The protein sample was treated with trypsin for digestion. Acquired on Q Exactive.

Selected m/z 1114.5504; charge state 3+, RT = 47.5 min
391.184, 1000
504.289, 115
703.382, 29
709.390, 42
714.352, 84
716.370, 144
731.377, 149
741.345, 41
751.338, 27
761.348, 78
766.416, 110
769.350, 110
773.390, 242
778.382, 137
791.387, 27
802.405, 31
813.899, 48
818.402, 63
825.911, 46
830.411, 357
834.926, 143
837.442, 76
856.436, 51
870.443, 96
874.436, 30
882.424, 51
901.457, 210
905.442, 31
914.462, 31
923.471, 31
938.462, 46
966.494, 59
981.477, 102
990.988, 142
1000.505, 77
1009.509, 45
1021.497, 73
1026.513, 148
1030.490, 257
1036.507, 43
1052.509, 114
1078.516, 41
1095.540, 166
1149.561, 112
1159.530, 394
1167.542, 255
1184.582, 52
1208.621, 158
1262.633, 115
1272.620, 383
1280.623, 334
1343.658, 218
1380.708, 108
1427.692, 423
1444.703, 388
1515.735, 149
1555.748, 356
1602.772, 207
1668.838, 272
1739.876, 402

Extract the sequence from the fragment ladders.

The precursor has m/z 1114.5504 and charge 3+, which gives a neutral mass of 3340.629 Da.

y-ion ladder, read starting at the C-terminus, from H2O plus a proton (19.018):
y(n) 504.289: +485.271 = residues not identified by this step
y(n) 716.370: +212.081 = a gap that fits D + P (order open)
y(n) 773.390: +57.020 = G
y(n) 830.411: +57.021 = G
y(n) 901.457: +71.046 = A
y(n) 1030.490: +129.033 = E
y(n) 1159.530: +129.040 = E
y(n) 1272.620: +113.090 = L/I
y(n) 1343.658: +71.038 = A
y(n) 1444.703: +101.045 = T
y(n) 1515.735: +71.032 = A
y(n) 1602.772: +87.037 = S
Going from the last y ion to the whole peptide (MH+): 1738.86 = residues not identified by this step

b series, read from the N-terminus, starting from a proton (1.007):
b(n) 731.377: +730.370 = residues not identified by this step
b(n) 818.402: +87.025 = S
b(n) 981.477: +163.075 = Y
b(n) 1052.509: +71.032 = A
b(n) 1167.542: +115.033 = D
b(n) 1280.623: +113.081 = L/I
b(n) 1427.692: +147.069 = F
b(n) 1555.748: +128.056 = Q
b(n) 1668.838: +113.090 = L/I
b(n) 1739.876: +71.038 = A

From these steps alone: (730.370 Da)SYADLFQLASATALEEAGG(212.081 Da)(485.271 Da). Mass does not tell L from I, so L stands for either.

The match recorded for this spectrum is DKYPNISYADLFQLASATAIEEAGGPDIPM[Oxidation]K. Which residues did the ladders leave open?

DKYPNI weighs 730.365, for the gap of 730.370.
PD weighs 212.080, for the gap of 212.081.
IPM[Oxidation]K weighs 485.267, for the gap of 485.271.
Whole peptide: calculated 3340.617 Da, measured 3340.629.

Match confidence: secure, 99%
Peak assignments:
y4+: 504.29
a6+: 703.38
y7-CH4SO+: 709.39
b12++: 714.35
y6+: 716.37
b6+: 731.38
y8-CH4SO+: 766.42
y7+: 773.39
b13++: 778.38
b7+: 818.40
b14-H2O++: 825.91
y8+: 830.41
b14++: 834.93
b15++: 870.44
y9+: 901.46
b16-NH3++: 905.44
y10-CH4SO+: 966.49
b8+: 981.48
b18-H2O++: 990.99
b19-H2O++: 1026.51
y10+: 1030.49
b9+: 1052.51
y11-CH4SO+: 1095.54
y11+: 1159.53
b10+: 1167.54
y12-CH4SO+: 1208.62
y24++: 1262.63
y12+: 1272.62
b11+: 1280.62
y13+: 1343.66
y14-CH4SO+: 1380.71
b12+: 1427.69
y14+: 1444.70
y15+: 1515.74
b13+: 1555.75
y16+: 1602.77
b14+: 1668.84
b15+: 1739.88